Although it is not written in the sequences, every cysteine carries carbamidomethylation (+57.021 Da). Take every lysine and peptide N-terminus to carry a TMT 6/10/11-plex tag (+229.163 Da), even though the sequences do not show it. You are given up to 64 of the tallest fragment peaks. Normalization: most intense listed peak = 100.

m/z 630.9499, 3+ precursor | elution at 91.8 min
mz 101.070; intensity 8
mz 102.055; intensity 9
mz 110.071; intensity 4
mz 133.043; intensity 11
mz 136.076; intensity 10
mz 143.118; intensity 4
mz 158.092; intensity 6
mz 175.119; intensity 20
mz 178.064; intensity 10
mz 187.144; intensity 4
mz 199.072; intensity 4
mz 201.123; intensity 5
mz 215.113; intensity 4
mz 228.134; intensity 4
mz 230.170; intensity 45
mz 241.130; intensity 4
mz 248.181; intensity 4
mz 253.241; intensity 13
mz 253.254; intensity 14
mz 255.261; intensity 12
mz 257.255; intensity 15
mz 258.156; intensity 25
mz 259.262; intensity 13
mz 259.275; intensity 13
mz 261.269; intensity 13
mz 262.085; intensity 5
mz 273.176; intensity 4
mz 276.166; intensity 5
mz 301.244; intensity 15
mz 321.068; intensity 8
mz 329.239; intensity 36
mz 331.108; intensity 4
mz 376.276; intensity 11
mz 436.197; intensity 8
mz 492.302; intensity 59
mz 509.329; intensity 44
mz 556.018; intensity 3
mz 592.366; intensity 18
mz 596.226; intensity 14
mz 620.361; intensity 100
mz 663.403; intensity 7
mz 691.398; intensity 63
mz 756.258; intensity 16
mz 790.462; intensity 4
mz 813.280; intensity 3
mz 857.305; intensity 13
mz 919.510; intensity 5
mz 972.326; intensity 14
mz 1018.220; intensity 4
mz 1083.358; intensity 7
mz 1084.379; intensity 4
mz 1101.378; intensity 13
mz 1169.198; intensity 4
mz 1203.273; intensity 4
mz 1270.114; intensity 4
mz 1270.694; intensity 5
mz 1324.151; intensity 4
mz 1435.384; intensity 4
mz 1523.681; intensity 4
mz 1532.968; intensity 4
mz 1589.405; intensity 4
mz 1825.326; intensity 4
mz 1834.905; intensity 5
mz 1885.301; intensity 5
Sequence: VYQAVEDTCCCTR
Chance of being right: 99%
Other candidates: none close
Mods: only the fixed ones; Formula: C73[13C]4H124N21[15N]O27S3; Explained intensity: 67%; Bonds covered: 12 of 12; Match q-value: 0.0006; Taxon: Mytilus galloprovincialis; Observed mass: 1889.828 Da; Order taken from the database: none
Annotated peaks: 101.070 is Imm-Q, 102.055 is Imm-E, 133.043 is Imm-C(cam), 136.076 is Imm-Y, 158.092 is y(1)-NH3, 175.119 is y(1), 230.170 is whole tag, 258.156 is y(2)-H2O, 262.085 is internal-TC, 276.166 is y(2), 301.244 is a(1), 321.068 is internal-CC, 329.239 is b(1), 436.197 is y(3), 492.302 is b(2), 592.366 is a(3), 596.226 is y(4), 620.361 is b(3), 663.403 is a(4), 691.398 is b(4), 756.258 is y(5), 790.462 is b(5), 857.305 is y(6), 919.510 is b(6), 972.326 is y(7), 1083.358 is y(8)-H2O, 1101.378 is y(8)

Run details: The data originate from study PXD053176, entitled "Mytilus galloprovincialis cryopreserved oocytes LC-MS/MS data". This sample is of Mytilus galloprovincialis origin. Recorded for this sample: material: oocytes; multiplexed conditions: seawater control, DMSO 1.5 M, ethylene glycol 1.5 M, each cryoprotectant with flash freezing or monitored slow freezing; fraction: 2. Proteolytic enzyme: trypsin. Spectrometer: LTQ Orbitrap Elite.